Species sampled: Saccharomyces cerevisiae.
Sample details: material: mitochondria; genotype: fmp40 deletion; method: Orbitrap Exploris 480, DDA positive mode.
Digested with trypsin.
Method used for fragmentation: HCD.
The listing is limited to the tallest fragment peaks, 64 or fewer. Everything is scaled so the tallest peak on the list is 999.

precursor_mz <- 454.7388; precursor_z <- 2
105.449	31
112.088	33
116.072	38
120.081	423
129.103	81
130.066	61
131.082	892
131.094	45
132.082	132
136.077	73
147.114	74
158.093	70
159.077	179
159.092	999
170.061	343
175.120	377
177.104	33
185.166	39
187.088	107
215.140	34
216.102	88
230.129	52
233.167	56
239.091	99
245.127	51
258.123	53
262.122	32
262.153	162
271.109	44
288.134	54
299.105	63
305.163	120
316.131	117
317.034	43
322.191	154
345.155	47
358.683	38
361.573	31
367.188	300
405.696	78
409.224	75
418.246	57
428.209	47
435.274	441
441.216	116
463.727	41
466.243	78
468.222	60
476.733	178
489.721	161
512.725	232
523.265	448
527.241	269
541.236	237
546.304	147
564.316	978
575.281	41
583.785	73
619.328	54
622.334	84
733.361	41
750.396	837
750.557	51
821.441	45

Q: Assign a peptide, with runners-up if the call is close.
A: SAWEIFR [99%]

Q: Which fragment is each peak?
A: Imm-W 159.092; y4 564.316; a2 131.082; y5 750.396; y3 435.274; Imm-F 120.081; y1 175.120; y5-NH3²⁺ 367.188; b2 159.077; y2 322.191; y4-H2O 546.304; y2-NH3 305.163; WE internal 316.131; y1-NH3 158.093; y3-NH3 418.246; WE-CO internal 288.134; AW internal 258.123; AW-CO internal 230.129; b3 345.155; y6 821.441; Imm-R-NH3 112.088

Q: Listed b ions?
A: b2 and b3.

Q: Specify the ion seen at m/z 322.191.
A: Identity of m/z 322.191: y2 - the last 2 residues (FR), charge 1+.

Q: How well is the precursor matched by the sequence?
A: Calc. m/z 454.7349, error +8.6 ppm.

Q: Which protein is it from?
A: Mitochondrial translation optimization protein 1 (MTO1, P53070), residues 547 to 553.